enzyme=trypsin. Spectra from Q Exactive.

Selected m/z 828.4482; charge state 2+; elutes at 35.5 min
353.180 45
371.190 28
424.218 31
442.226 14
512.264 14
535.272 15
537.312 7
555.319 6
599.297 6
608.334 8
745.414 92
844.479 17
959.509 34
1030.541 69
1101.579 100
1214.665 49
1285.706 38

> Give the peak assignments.
535.272 is y5+, 745.414 is y7+ +PL, 844.479 is y8+ +V, 959.509 is y9+ +D, 1030.541 is y10+ +A, 1101.579 is y11+ +A, 1214.665 is y12+ +L, 1285.706 is y13+ +A, 371.190 is b3+ +EQL, 442.226 is b4+ +A, 555.319 is b5+ +L, 353.180 is b3-H2O+, 424.218 is b4-H2O+, 537.312 is b5-H2O+, 608.334 is b6-H2O+

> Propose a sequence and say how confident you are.
EQLALAADVPLTAESK - firm, 99%

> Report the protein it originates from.
Acyl carrier protein 4, chloroplastic (ACP4, Q9SW21), residues 65 to 80.